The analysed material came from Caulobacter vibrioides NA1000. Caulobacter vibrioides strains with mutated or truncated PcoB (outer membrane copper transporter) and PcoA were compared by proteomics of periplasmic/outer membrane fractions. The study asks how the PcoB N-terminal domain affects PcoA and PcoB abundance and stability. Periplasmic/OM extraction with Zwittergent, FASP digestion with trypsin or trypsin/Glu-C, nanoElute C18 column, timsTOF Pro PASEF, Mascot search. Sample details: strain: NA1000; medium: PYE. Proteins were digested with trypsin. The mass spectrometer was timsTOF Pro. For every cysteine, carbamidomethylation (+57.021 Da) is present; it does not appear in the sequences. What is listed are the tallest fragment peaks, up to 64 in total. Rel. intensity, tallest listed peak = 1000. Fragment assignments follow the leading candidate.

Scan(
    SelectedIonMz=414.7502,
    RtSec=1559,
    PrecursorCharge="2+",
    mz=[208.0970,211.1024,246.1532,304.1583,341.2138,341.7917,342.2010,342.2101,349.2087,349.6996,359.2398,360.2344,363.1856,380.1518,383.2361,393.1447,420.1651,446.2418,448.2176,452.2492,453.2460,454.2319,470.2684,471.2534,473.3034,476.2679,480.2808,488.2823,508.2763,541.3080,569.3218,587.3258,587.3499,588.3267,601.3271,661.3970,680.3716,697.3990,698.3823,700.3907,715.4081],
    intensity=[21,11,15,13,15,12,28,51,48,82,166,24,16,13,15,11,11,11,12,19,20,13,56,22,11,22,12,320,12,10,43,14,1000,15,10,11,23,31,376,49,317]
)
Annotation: 246.1532 y2 +AR, 359.2398 y3 +L, 488.2823 y4 +E, 587.3499 y5 +V, 715.4081 y6 +Q, 341.2138 b3 +LQV, 342.2101 y3-NH3, 470.2684 y4-H2O, 471.2534 y4-NH3, 697.3990 y6-H2O, 698.3823 y6-NH3, 452.2492 b4-H2O, 342.2010 int. VEL
Putative IDs:
1. LQVELAR (99%)
PTMs: none; Monoisotopic mass: 827.4865 Da; Mass error: -0.8 ppm; Matched intensity: 81%; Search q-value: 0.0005; Protein match: GTPase HflX (hflX, A0A0H3C7H6); Location: 137-143; Protein's organism: Caulobacter vibrioides; Neutral mass: 827.486 Da